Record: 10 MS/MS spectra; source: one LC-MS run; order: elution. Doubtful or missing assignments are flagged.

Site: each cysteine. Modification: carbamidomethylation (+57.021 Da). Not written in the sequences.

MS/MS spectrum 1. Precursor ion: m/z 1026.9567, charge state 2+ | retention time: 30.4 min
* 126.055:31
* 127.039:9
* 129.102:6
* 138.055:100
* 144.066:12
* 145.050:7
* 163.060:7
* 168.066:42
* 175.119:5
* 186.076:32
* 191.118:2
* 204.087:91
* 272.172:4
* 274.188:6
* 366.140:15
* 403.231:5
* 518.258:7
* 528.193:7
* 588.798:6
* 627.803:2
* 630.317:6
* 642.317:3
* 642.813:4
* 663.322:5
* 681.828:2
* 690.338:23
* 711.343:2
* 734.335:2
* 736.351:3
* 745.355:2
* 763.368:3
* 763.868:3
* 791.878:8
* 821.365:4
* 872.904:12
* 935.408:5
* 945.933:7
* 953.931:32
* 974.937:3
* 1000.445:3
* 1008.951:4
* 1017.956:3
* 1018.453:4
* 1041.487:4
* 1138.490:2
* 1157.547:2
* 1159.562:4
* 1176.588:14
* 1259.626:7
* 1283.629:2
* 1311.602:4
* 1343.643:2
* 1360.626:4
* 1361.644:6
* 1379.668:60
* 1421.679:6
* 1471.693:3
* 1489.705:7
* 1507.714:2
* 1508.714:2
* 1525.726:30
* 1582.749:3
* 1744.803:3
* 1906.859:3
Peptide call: unknown

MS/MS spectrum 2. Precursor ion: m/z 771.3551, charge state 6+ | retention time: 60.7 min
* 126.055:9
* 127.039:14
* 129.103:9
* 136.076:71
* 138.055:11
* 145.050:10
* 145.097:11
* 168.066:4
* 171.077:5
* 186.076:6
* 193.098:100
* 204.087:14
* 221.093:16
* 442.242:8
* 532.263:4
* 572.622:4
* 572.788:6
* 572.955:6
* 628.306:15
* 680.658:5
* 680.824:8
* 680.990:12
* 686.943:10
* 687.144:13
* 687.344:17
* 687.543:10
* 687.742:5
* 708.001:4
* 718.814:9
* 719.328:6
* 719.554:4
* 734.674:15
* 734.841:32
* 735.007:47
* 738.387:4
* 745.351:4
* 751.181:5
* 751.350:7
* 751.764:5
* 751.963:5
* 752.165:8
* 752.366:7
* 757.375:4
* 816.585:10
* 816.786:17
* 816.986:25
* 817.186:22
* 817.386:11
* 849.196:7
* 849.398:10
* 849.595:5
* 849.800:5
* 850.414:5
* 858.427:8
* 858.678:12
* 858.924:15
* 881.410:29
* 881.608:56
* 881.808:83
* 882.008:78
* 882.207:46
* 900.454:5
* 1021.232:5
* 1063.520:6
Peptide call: none found

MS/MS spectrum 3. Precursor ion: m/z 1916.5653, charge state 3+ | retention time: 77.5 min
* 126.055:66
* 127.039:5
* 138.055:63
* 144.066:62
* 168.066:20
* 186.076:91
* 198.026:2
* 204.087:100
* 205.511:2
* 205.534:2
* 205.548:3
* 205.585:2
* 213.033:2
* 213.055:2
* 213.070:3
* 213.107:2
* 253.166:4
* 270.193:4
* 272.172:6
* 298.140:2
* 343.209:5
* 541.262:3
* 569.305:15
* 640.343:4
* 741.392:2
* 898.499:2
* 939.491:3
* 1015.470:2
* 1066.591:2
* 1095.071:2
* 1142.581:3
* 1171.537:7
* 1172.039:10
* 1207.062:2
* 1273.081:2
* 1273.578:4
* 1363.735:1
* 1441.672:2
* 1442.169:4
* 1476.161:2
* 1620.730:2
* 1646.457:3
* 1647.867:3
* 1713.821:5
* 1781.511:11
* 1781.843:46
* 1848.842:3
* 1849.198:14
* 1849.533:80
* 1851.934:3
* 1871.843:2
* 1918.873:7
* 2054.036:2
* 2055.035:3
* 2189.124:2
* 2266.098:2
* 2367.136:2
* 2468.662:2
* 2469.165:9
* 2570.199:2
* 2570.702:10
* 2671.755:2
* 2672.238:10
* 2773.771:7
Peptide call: unassigned

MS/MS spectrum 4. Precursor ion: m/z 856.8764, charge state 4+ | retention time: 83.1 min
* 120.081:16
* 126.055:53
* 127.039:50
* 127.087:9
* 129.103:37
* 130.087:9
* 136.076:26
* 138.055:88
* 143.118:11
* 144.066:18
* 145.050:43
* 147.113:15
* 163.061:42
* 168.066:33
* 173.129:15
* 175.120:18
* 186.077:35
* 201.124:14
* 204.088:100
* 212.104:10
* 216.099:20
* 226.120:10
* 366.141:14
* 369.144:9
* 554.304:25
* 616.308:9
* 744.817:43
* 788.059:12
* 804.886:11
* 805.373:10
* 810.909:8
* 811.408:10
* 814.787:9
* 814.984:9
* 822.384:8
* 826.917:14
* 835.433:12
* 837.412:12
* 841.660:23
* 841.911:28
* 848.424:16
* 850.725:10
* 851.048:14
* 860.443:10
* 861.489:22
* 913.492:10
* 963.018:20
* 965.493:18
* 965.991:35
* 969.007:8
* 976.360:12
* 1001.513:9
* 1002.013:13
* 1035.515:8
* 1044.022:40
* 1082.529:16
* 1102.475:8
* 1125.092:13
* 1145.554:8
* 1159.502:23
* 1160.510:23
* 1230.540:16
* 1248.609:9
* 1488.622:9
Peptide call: no reliable match

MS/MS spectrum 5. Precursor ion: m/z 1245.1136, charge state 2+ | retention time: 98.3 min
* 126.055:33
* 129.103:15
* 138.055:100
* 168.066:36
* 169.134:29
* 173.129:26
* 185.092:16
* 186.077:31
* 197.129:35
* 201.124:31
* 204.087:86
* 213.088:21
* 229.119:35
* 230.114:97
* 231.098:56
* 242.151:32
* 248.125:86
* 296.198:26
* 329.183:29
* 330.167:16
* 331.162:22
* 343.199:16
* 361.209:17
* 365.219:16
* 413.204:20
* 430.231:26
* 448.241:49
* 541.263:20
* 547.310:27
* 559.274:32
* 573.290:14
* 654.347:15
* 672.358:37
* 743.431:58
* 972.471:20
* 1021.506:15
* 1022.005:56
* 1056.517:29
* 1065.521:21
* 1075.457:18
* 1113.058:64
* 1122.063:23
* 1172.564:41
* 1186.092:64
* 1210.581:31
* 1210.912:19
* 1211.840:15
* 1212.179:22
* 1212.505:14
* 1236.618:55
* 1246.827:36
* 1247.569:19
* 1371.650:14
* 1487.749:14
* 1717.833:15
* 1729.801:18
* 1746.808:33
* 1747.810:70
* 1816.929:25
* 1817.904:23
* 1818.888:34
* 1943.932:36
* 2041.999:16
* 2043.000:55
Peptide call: unidentified

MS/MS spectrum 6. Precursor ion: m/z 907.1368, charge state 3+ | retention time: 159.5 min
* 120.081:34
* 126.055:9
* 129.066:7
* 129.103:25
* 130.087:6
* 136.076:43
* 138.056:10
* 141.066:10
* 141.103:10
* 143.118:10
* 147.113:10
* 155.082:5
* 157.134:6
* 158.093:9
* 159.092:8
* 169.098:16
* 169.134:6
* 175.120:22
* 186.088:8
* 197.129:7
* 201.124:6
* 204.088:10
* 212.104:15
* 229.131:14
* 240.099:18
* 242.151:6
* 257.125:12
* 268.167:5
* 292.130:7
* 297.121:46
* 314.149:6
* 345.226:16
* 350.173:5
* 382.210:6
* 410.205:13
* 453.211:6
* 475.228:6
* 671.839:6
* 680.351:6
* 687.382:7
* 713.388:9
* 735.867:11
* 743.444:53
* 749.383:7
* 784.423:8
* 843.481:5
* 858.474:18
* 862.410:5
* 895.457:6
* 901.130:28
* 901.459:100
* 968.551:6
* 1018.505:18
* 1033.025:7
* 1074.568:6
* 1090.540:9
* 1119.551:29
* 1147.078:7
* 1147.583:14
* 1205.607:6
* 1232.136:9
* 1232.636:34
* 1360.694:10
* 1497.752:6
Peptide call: not identified

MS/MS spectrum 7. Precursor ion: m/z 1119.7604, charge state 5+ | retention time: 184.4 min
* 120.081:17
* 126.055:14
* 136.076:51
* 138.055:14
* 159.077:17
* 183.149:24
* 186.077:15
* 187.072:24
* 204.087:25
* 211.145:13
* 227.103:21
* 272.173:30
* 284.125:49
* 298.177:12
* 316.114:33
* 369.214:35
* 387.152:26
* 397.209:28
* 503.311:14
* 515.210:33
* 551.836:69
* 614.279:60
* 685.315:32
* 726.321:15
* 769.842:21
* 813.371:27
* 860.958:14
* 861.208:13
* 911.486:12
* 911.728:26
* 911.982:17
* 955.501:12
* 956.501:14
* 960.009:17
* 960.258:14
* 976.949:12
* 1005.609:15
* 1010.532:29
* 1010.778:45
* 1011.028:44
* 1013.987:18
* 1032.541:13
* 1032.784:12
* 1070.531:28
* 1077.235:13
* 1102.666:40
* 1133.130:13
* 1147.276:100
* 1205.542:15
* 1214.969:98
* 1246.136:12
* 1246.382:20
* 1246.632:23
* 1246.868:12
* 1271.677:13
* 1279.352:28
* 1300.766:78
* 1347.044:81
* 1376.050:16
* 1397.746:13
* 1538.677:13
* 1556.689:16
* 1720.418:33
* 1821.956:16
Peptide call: unassigned

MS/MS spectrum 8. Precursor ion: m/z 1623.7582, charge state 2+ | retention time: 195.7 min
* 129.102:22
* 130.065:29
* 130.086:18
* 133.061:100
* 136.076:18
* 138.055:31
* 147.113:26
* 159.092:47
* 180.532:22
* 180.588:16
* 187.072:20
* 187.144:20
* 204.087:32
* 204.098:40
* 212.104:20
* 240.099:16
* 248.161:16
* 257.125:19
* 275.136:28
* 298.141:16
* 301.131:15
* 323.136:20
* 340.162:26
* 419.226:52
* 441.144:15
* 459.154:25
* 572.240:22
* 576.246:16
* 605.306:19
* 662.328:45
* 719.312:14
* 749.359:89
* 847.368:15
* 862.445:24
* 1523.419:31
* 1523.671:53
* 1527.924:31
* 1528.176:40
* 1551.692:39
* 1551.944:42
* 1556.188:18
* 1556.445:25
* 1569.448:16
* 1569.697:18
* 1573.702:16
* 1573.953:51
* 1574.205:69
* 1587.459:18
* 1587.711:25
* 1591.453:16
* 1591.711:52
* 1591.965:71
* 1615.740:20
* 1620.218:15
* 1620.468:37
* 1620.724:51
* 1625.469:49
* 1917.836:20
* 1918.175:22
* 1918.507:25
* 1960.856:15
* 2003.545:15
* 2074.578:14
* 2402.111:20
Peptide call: no confident match

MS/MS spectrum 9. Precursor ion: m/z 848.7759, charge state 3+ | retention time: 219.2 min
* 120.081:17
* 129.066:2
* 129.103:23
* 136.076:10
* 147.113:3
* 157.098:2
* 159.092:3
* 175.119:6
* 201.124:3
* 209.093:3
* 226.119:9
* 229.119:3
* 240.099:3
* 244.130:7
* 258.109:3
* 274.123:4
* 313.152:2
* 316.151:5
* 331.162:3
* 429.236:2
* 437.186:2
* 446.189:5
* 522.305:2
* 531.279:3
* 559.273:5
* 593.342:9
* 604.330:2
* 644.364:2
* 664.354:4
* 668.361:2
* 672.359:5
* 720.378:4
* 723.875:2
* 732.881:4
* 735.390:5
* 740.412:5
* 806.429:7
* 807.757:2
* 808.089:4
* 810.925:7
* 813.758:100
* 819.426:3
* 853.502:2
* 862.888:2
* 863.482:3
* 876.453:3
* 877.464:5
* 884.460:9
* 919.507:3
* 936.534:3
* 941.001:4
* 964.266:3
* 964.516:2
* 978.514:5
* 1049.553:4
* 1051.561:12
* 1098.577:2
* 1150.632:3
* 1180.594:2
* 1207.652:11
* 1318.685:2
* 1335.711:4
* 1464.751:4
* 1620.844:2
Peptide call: none found

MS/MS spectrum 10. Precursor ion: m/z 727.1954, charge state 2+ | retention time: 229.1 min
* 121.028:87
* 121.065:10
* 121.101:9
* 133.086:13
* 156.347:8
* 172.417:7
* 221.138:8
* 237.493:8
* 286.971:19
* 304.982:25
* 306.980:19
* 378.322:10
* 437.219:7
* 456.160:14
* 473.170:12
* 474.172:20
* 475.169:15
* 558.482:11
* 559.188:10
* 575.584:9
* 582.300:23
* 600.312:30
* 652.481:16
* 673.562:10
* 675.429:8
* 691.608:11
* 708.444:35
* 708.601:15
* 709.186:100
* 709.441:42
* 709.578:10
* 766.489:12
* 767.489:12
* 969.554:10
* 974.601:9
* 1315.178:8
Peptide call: unknown

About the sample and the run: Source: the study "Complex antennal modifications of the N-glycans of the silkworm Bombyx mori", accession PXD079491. The sample was taken from Bombyx mori. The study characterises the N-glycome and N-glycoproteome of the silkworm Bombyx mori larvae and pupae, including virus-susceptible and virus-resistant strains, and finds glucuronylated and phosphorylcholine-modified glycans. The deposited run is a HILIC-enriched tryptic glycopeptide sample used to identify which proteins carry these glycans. Silkworm proteins, HILIC-enriched and trypsin-digested in solution (or gel bands in-gel digested), run on an Ultimate 3000 nano-HPLC with PepMap precolumn and a Q Exactive HF by LC-MS/MS. The sample: extract: HILIC glycopeptide enrichment, trypsin in-solution digest. The peptides result from digestion with trypsin. How were the spectra acquired? On Q Exactive HF, using HCD.